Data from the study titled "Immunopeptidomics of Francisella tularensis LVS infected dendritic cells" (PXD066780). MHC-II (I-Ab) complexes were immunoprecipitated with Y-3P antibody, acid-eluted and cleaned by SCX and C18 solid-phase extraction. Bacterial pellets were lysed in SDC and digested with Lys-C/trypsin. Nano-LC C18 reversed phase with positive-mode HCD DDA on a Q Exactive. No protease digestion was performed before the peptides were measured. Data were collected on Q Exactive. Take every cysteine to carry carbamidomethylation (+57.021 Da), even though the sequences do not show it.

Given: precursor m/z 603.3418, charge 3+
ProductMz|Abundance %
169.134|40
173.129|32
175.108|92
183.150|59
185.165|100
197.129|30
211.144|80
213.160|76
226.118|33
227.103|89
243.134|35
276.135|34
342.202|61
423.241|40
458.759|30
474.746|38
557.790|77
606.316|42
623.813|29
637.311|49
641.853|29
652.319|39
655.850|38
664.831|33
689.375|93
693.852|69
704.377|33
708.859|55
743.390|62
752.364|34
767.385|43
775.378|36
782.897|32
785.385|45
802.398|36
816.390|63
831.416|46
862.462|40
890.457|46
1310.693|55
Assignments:
* 175.11 = y2
* 185.17 = a2
* 213.16 = b2
* 342.20 = b3
* 557.79 = b9 2+
* 606.32 = b10 2+
* 655.85 = b11 2+
* 704.38 = b12 2+
* 1310.69 = b11
Peptide call: VLEMYKVHNPVPLIVG (confidence 0.90)
Modifications: none
Precursor mass error: -1.7 ppm
Matched intensity: 29%
Protein's organism: Mus musculus
Observed mass: 1807.004 Da